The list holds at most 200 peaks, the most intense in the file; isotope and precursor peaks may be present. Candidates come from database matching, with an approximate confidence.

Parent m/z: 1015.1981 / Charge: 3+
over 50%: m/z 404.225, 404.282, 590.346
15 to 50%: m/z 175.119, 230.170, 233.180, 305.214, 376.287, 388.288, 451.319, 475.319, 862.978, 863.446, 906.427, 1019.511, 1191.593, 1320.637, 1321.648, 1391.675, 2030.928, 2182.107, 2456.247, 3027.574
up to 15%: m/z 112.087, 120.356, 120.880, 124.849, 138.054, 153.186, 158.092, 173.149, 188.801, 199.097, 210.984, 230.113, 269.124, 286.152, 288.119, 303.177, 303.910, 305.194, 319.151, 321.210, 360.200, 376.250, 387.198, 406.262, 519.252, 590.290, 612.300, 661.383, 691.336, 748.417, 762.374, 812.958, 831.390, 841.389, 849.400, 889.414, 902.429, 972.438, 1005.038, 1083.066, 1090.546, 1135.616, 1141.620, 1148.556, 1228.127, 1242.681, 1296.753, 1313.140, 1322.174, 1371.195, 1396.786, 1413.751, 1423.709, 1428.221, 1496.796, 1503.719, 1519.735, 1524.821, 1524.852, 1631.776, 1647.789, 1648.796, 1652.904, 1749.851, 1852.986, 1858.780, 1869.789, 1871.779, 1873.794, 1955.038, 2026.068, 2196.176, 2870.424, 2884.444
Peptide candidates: {"[TMTpro]-VADASDK[TMTpro]TQQAETALGSATADTQR": "very high"}
Modifications: a TMTpro tag on the N-terminus and a TMTpro tag on K7; Chemical formula: C113[13C]14H213N33[15N]4O48; Theoretical neutral mass: 3042.5715 Da; Cleavages seen: 22 of 23; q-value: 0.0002; Protein: Laminin subunit gamma-2 (Lamc2, Q61092); Precursor neutral mass: 3042.572 Da; Residues whose order the peaks leave open: K7-T8
Annotated peaks: 112.087 -> Imm-R-17, 158.092 -> y1-17, 175.119 -> y1, 230.113 -> internal TQ, 286.152 -> y2-17, 288.119 -> internal TAD, 303.177 -> y2, 305.214 -> intact tag, 376.287 -> a1, 387.198 -> y3-17, 404.225 -> y3, 404.282 -> b1, 475.319 -> b2, 519.252 -> y4, 590.290 -> y5, 590.346 -> b3, 661.383 -> b4, 691.336 -> y6, 748.417 -> b5, 762.374 -> y7, 831.390 -> y8-18, 849.400 -> y8, 863.446 -> b6, 906.427 -> y9, 1019.511 -> y10, 1090.546 -> y11, 1191.593 -> y12, 1320.637 -> y13, 1371.195 -> b22^2+, 1391.675 -> y14, 1396.786 -> b8, 1519.735 -> y15, 1524.852 -> b9, 1647.789 -> y16, 1652.904 -> b10, 1852.986 -> b12

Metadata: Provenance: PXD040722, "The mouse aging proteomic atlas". The specimen is from Mus musculus. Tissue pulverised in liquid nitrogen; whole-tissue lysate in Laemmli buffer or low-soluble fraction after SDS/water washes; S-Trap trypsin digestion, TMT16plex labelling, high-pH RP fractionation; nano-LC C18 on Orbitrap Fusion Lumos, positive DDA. Conditions of this sample: strain: C57BL/6J; genotype: wild type; mixed in run: ages 6, 15, 24 and 30 months. The proteins had been digested by trypsin. Acquired on Orbitrap Fusion Lumos.